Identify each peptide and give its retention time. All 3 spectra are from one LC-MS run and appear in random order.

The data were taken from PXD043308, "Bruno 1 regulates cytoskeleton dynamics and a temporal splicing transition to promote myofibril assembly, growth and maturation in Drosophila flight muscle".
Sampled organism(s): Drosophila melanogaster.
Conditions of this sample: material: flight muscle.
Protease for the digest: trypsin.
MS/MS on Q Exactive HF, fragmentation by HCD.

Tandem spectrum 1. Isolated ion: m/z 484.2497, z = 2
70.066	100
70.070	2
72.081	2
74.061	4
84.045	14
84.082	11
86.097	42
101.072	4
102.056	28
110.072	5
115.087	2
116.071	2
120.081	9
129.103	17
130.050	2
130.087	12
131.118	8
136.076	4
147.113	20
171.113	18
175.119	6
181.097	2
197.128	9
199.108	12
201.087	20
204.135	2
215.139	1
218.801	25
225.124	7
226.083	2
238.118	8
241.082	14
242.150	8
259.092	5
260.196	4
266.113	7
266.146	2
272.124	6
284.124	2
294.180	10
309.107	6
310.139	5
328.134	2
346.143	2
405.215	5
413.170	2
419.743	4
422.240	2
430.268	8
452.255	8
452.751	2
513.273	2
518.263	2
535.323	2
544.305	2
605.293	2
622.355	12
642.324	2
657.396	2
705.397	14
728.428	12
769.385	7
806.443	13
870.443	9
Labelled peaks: P immonium 70.066; T immonium 74.061; Q-NH3 immonium 84.045; K-NH3 immonium 84.082; L/I immonium 86.097; Q immonium 101.072; F immonium 120.081; y1-H2O 129.103; y1-NH3 130.087; y1 147.113; a2 171.113; b2-H2O 181.097; b2 199.108; int LQ 242.150; y2 294.180; b3-H2O 328.134; b3 346.143; y3-NH3 405.215; y3 422.240; y4 535.323; y5 622.355; y6-CH4SO 705.397; y6 769.385; y7-CH4SO 806.443; y7 870.443
Top hit: PTM(+15.99)SLQFK
Conf.: almost certain
Lower-ranked matches: -
Elution time: 39.5 minutes

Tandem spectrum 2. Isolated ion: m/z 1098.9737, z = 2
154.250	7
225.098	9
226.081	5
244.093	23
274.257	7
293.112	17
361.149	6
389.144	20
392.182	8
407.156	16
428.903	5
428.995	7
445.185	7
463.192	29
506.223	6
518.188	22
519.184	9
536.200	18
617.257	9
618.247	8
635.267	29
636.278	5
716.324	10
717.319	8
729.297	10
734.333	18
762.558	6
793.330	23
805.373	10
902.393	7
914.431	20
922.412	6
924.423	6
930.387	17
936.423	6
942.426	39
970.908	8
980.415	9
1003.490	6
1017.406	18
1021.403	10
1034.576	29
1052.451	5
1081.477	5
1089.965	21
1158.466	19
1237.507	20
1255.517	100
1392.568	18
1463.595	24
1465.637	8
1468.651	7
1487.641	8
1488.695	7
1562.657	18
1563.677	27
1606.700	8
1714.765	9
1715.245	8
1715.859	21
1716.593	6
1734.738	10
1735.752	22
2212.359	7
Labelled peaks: int HS 225.098; b2-H2O 226.081; b2 244.093; int YE 293.112; b3-H2O 389.144; int YEV 392.182; b3 407.156; y4-H2O 445.185; y4 463.192; int NYEV 506.223; b4-H2O 518.188; b4 536.200; b5-H2O 617.257; b5-NH3 618.247; b5 635.267; b6-H2O 716.324; b6-NH3 717.319; y6 729.297; b6 734.333; int PHYEHE 793.330; b7 805.373; a8 914.431; b8-H2O 924.423; b15++ 936.423; b8 942.426; b16-H2O++ 970.908; y8 1021.403; b17-H2O++ 1052.451; prec-H2O++ 1089.965; y9 1158.466; y10-H2O 1237.507; y10 1255.517; y11 1392.568; y12 1463.595; b12 1468.651; y13 1562.657; b14 1734.738
Top hit: ENYEVVAHPHYEHEHSYG
Conf.: almost certain
Lower-ranked matches: -
Elution time: 39.8 minutes

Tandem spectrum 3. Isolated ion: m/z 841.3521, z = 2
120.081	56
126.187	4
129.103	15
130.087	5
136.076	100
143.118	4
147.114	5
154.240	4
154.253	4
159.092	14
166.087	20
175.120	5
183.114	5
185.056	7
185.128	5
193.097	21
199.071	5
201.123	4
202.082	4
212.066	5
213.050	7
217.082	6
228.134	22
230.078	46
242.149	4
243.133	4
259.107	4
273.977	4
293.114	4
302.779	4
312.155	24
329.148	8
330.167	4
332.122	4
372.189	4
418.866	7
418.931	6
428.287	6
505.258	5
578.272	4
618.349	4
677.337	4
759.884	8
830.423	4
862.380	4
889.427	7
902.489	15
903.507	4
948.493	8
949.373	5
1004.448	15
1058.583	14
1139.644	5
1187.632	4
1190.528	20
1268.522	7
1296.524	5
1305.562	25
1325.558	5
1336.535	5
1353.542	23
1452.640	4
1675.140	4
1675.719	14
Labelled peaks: F immonium 120.081; Y immonium 136.076; W immonium 159.092; y1 166.087; a2 202.082; b2-H2O 212.066; b2-NH3 213.050; b2 230.078; y2 329.148; y7 889.427; b7 949.373; y8 1004.448; y9 1190.528; b10 1296.524; y10 1305.562; a11 1325.558; b11-NH3 1336.535; b11 1353.542; y11 1452.640
Top hit: DNFDWDRPSYGYF
Conf.: almost certain
Lower-ranked matches: -
Elution time: 69.5 minutes